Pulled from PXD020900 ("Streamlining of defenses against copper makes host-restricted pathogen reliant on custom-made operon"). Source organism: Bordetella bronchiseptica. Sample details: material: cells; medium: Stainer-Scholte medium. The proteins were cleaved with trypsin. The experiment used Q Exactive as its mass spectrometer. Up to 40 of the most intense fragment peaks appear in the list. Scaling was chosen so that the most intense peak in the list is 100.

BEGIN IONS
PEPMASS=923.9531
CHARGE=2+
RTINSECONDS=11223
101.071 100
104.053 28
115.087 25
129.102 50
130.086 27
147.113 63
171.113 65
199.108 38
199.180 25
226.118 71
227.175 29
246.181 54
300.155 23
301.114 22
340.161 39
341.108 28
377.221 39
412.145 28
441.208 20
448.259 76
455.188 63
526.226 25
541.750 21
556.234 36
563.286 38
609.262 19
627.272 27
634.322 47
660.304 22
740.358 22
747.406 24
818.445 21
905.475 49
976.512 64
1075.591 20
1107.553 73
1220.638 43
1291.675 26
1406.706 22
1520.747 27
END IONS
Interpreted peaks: 101.071 Imm-Q; 104.053 Imm-M; 129.102 y1-H2O; 130.086 y1-NH3; 147.113 y1; 171.113 a2; 199.108 b2; 226.118 int PQ; 246.181 y2; 300.155 int DAL; 301.114 int NDA; 340.161 int PQN; 377.221 y3; 441.208 b4; 448.259 y4; 455.188 int PQND; 526.226 int PQNDA; 556.234 b5; 563.286 y5; 609.262 b6-H2O; 627.272 b6; 634.322 y6; 740.358 b7; 747.406 y7; 818.445 y8; 905.475 y9; 976.512 y10; 1107.553 y11; 1220.638 y12; 1291.675 y13; 1406.706 y14; 1520.747 y15
First choice: TPQNDALMASALADAMVK
Assignment confidence: high
Runners-up: none found
Modified residues: none | Elemental formula: C77H131N21O27S2 | Matched intensity: 87% | Backbone bonds with an ion: 16 of 17 | Protein: Oligopeptide ABC transporter, oligopeptide-binding protein (L490_3575, A0ABR4RJC3) | Protein positions: 137-154 | Taxon: Bordetella bronchiseptica | Neutral mass: 1845.892 Da